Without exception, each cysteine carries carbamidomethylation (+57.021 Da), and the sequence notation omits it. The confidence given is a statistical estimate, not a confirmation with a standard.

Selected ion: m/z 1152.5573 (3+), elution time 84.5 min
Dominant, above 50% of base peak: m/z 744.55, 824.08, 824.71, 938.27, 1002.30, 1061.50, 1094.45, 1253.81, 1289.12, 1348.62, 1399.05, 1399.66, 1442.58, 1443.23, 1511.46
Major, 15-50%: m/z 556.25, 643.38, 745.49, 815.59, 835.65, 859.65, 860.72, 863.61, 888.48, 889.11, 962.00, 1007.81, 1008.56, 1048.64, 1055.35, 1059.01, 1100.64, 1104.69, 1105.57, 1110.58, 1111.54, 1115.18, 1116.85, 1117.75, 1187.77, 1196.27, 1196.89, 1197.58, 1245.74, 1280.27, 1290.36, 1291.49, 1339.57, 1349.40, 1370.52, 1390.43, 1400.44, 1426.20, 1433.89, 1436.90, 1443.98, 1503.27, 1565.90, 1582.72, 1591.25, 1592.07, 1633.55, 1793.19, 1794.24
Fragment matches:
mz,ion
556.25,b4-NH3
643.38,y6
744.55,y7
745.49,y7+i
824.08,y15(2+)
859.65,y8 or y24(3+)
888.48,y16(2+)
938.27,y17(2+)
962.00,y27(3+)
1002.30,y18(2+)
1007.81,y28(3+)
1059.01,y19(2+)
1061.50,b19(2+)
1187.77,y11 or y22-NH3(2+)
1196.27,y22(2+)
1289.12,y24(2+)
1370.52,y25(2+)
1399.05,y26(2+)
1442.58,b26(2+) or y27(2+)
1591.25,y29(2+)
Proposed peptide: QFCHSGYANGFALKVEPSQFGRDDTALNGIR (confident, 99%)
Modifications: only the fixed ones
Chemical formula: C151H227N45O47S
Mass error: +0.7 ppm
Explained intensity: 40%
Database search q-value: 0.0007
Taxon: Gallus gallus

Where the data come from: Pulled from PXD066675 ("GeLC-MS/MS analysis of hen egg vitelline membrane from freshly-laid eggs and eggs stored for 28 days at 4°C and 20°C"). The specimen is from Gallus gallus. Experimental condition: strain: Lohmann Tradition laying hens; material: egg vitelline membrane; time: 28 days storage; treatment: storage at 4 °C. The proteins were cleaved with trypsin. The instrument used was LTQ Orbitrap Velos. Fragment masses are of low resolution, good to about 0.5 m/z.